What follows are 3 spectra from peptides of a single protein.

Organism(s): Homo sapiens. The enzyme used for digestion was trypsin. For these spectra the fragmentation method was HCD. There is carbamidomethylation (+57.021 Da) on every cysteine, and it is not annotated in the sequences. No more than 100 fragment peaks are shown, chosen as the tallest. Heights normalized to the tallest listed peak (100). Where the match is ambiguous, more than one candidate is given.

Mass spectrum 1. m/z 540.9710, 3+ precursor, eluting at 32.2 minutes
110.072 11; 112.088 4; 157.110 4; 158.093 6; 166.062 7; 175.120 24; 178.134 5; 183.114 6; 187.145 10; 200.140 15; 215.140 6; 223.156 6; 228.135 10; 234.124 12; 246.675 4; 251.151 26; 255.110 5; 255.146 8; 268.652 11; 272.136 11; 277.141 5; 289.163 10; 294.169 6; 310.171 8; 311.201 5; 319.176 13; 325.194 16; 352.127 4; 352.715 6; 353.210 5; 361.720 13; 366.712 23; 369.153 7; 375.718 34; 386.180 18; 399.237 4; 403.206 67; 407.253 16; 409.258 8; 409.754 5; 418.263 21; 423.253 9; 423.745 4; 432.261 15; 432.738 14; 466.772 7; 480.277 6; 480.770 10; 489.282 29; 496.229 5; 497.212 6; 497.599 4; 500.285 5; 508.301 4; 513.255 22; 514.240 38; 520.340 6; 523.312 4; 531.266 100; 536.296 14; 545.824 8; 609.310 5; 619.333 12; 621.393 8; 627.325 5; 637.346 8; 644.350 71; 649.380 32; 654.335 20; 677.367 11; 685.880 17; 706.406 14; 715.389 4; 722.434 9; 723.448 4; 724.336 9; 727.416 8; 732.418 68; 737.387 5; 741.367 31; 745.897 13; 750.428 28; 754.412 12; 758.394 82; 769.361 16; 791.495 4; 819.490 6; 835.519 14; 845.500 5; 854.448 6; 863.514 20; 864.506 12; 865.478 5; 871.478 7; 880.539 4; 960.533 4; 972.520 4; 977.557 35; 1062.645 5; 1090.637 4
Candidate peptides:
  LHRLETLNLQNNR (confidence 99%)
Labelled peaks:
y1 175.120
y2 289.163
y3 403.206
y4 531.266
y5 644.350
y6 758.394
y7 871.478
y8 972.520
y11^2 685.880
y12^2 754.412
b2 251.151
b3 407.253
b4 520.340
b5 649.380
b5^2 325.194
b6 750.428
b6^2 375.718
b7 863.514
b7^2 432.261
b8 977.557
b8^2 489.282
b9 1090.637
b9^2 545.824
y1-H2O 157.110
y1-NH3 158.093
y2-NH3 272.136
y3-NH3 386.180
y4-H2O 513.255
y4-NH3 514.240
y5-NH3 627.325
y6-NH3 741.367
y7-NH3 854.448
y11-NH3^2 677.367
y12-NH3^2 745.897
b6-H2O 732.418
b6-H2O^2 366.712
b7-H2O 845.500
b7-H2O^2 423.253
b7-NH3^2 423.745
b8-NH3 960.533
b8-H2O^2 480.277
b8-NH3^2 480.770
b12-NH3^2 715.389
a2 223.156
a6 722.434
a7 835.519
a9 1062.645
int. TL-CO 187.145
int. LN-CO 200.140
int. TL 215.140
int. LN 228.135
int. HR 294.169
int. RLE 399.237
int. RLET 500.285
int. HRLE 536.296
H immonium 110.072
R-NH3 immonium 112.088

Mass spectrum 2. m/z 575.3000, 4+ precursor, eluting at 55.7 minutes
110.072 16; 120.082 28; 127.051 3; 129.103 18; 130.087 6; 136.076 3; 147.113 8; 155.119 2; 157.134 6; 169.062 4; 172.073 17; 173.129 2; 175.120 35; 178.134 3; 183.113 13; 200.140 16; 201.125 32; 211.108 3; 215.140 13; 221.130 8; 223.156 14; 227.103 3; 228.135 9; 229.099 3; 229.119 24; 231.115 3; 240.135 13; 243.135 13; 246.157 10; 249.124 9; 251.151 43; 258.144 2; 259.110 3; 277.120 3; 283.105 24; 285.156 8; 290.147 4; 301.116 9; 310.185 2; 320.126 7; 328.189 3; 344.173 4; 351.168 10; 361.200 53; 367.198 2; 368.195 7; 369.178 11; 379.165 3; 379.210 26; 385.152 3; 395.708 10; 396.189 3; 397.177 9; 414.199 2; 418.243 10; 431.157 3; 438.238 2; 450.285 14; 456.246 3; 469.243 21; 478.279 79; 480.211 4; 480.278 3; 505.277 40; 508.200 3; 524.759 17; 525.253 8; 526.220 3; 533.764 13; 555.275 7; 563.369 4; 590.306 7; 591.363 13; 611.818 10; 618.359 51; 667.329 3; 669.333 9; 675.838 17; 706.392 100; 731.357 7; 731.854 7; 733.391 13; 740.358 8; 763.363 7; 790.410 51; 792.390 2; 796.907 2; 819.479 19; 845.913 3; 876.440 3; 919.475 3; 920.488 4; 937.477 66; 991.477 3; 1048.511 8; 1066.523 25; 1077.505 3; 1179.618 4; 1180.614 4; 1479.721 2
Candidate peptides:
  HLQVLDIEGNLEFGDISKDR (confidence 99%)
Labelled peaks:
y1 175.120
y2 290.147
y3 418.243
y4 505.277
y5 618.359
y6 733.391
y6^2 367.198
y7 790.410
y7^2 395.708
y8 937.477
y8^2 469.243
y9 1066.523
y9^2 533.764
y10^2 590.306
y12^2 675.838
y13 1479.721
y13^2 740.358
y14^2 796.907
b2 251.151
b3 379.210
b4 478.279
b5 591.363
b6 706.392
b7 819.479
y8-H2O 919.475
y9-H2O 1048.511
y9-H2O^2 524.759
y9-NH3^2 525.253
y12-NH3^2 667.329
y13-H2O^2 731.357
y13-NH3^2 731.854
b3-H2O 361.200
a2 223.156
a4 450.285
a5 563.369
int. GN 172.073
int. IS-CO 173.129
int. IS-H2O 183.113
int. QV-CO 200.140
int. IS 201.125
int. IE-CO 215.140
int. QV 228.135
int. LD 229.119
int. IE 243.135
int. EF-CO 249.124
int. EF-H2O 259.110
int. EF 277.120
int. EGN-H2O 283.105
int. GNL 285.156
int. EGN 301.116
int. FGD 320.126
int. VLD 328.189
int. IEGN 414.199
int. QVLD 456.246
H immonium 110.072
F immonium 120.082

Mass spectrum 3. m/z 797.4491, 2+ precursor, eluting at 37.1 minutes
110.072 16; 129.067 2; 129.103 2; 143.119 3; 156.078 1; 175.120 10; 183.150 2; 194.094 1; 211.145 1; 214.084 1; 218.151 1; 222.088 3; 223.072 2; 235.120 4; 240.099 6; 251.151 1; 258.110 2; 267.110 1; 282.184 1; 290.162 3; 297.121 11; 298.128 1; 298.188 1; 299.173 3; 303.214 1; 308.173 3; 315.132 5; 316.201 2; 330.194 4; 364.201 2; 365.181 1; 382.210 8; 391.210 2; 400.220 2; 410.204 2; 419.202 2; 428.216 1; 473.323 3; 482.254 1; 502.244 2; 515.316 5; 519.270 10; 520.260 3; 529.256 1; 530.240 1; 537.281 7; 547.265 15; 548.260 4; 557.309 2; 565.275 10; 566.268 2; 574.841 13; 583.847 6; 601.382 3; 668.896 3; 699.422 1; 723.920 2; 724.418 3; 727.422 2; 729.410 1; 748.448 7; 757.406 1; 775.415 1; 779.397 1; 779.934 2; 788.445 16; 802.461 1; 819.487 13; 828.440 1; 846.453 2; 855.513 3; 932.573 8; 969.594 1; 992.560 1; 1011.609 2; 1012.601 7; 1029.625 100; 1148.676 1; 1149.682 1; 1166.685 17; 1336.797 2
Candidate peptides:
  EQGIHPLAFQGLKR (confidence 99%)
Labelled peaks:
y1 175.120
y2 303.214
y4 473.323
y5 601.382
y6 748.448
y7 819.487
y8 932.573
y9 1029.625
y9^2 515.316
y10 1166.685
y10^2 583.847
y12 1336.797
y12^2 668.896
b2 258.110
b3 315.132
b4 428.216
b5 565.275
b7 775.415
b8 846.453
y7-NH3 802.461
y9-NH3 1012.601
y13-NH3^2 724.418
b2-H2O 240.099
b3-H2O 297.121
b4-H2O 410.204
b5-H2O 547.265
b7-H2O 757.406
b8-H2O 828.440
a4 400.220
a5 537.281
p-H2O^2 788.445
int. PL-CO 183.150
int. PL 211.145
int. HP 235.120
int. IH 251.151
int. PLA 282.184
int. QGI 299.173
int. GIH 308.173
int. PLAFQ 557.309
H immonium 110.072

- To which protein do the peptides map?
  Podocan (PODN, Q7Z5L7).

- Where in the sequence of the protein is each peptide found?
  LHRLETLNLQNNR (119-131), EQGIHPLAFQGLKR (347-360), HLQVLDIEGNLEFGDISKDR (573-592).

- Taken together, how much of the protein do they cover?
  They cover 8% of the protein, 47 of its 613 residues.